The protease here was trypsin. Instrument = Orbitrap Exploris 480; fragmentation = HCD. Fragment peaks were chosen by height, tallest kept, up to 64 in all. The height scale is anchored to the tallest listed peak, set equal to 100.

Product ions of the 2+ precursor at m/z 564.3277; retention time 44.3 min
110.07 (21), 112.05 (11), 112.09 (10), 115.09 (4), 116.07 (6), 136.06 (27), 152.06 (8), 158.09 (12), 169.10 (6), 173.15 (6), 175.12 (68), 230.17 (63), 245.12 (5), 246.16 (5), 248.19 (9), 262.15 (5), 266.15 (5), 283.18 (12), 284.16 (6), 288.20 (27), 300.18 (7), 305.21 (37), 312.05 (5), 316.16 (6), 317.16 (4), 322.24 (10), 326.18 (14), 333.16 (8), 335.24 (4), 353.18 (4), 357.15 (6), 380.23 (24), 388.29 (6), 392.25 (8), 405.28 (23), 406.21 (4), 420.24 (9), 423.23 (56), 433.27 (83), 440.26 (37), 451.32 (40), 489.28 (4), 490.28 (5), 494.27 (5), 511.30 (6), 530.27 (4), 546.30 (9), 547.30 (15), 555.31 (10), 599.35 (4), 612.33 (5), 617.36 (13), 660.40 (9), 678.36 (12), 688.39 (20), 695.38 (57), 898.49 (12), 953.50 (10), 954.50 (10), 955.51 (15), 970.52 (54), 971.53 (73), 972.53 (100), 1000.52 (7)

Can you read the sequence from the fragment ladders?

The precursor ion at m/z 564.3277 carries charge 2+, so its neutral mass is 1126.641 Da.

y series read C-terminus first; origin at water plus a proton (19.018):
y1 175.12: +156.10 = R
y2 246.16: +71.04 = A
y4 440.26: +194.10 = a mass that would fit G + H, or P + P
y5 511.30: +71.04 = A
y7 695.38: +184.08 = a mass that would fit P + S
Subtracting the last y ion from MH+: 432.27 = Q with the terminal +304.21

b ladder (N-terminus first), start = proton (1.007):
b1 433.27: +432.26 = Q with the terminal +304.21
b3 617.36: +184.09 = a mass that would fit P + S
b4 688.39: +71.03 = A

The steps fix [+304.2071]-Q(184.09 Da)A(194.10 Da)AR, where a mass stands for residues that they leave open.

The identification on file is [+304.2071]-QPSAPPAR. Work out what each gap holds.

The gap of 184.09 is PS, calculated 184.085.
The gap of 194.10 is PP, calculated 194.106.
The peptide's calculated mass is 1126.642 Da.

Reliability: 99%
Labelled peaks:
| m/z | ion |
|---|---|
| 112.09 | Imm-R-NH3 |
| 158.09 | y1-NH3 |
| 175.12 | y1 |
| 246.16 | y2 |
| 266.15 | int APP |
| 305.21 | tag ion |
| 326.18 | y3-NH3 |
| 353.18 | int PSAP |
| 405.28 | a1 |
| 423.23 | y4-NH3 |
| 433.27 | b1 |
| 440.26 | y4 |
| 494.27 | y5-NH3 |
| 511.30 | y5 |
| 599.35 | b3-H2O |
| 617.36 | b3 |
| 660.40 | a4 |
| 678.36 | y7-NH3 |
| 688.39 | b4 |
| 695.38 | y7 |